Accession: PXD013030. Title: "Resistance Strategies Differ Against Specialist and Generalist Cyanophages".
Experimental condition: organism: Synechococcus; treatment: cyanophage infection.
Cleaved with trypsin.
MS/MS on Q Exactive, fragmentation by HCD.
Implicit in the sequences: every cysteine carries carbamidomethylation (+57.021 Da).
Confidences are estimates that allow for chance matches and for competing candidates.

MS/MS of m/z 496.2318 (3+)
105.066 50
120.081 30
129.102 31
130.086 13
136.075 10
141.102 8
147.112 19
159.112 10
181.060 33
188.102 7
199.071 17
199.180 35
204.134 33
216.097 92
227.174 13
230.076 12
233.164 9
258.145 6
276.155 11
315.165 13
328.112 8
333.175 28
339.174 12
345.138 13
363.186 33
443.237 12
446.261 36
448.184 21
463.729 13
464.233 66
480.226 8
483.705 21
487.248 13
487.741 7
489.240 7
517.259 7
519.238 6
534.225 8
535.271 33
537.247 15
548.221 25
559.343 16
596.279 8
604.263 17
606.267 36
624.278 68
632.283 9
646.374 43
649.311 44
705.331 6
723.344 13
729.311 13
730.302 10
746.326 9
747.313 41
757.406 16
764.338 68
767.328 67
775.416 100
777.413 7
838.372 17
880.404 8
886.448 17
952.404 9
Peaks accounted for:
147.11 y1 +K
276.16 y2 +E
363.19 y3 +S
464.23 y4 +T
535.27 y5 +A
649.31 y6 +N
764.34 y7 +D
480.23 b4
537.25 b5 +G
624.28 b6 +S
723.34 b7 +V
838.37 b8 +D
606.27 b12^2
129.10 y1-18
130.09 y1-17
258.15 y2-18
517.26 y5-18
632.28 y6-17
746.33 y7-18
747.31 y7-17
519.24 b5-18
705.33 b7-18
596.28 a6
136.08 immonium Y
Interpretation: KYGMGSVDNATSEK (prob. 99%)
Mods: none | Calculated mass: 1485.6770 Da | Mass error: -2.3 ppm | Share of listed intensity explained: 39% | Cleavages seen: 10 of 13 | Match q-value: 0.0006 | Neutral mass: 1485.674 Da